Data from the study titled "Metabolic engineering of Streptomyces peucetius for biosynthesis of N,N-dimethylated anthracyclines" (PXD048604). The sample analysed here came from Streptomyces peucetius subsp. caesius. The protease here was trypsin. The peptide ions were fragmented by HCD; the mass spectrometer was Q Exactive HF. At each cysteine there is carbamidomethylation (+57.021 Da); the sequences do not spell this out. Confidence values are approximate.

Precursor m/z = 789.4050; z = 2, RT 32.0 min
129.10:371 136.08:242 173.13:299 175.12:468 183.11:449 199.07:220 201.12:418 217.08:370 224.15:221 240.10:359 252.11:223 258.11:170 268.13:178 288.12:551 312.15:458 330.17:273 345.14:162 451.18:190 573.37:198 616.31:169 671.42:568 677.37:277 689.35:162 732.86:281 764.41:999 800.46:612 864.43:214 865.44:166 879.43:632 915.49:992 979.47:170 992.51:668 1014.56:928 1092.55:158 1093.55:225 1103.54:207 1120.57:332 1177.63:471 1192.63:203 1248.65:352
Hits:
  LSEQQLDGFRQEK (0.99)
Modified residues: none; Elemental formula: C67H108N20O24; Monoisotopic mass: 1576.7845 Da; Share of listed intensity explained: 43%; Bond coverage: 7 of 12; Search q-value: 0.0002; From protein: Pyruvate dehydrogenase E1 component (aceE, A0ABY6I4J5); Position in protein: 170-182; Taxon: Streptomyces peucetius; Order taken from the database: G8-K13
What each peak is: y6 at 764.41; y8 at 992.51; y7 at 879.43; b3-H2O at 312.15; b2-H2O at 183.11; b2 at 201.12; y1-H2O at 129.10; y10 at 1248.65; y9 at 1120.57; a2 at 173.13; y12 2+ at 732.86; b3 at 330.17; y9-NH3 at 1103.54; y10-NH3 2+ at 616.31; int. SEQ at 345.14; y11 2+ at 689.35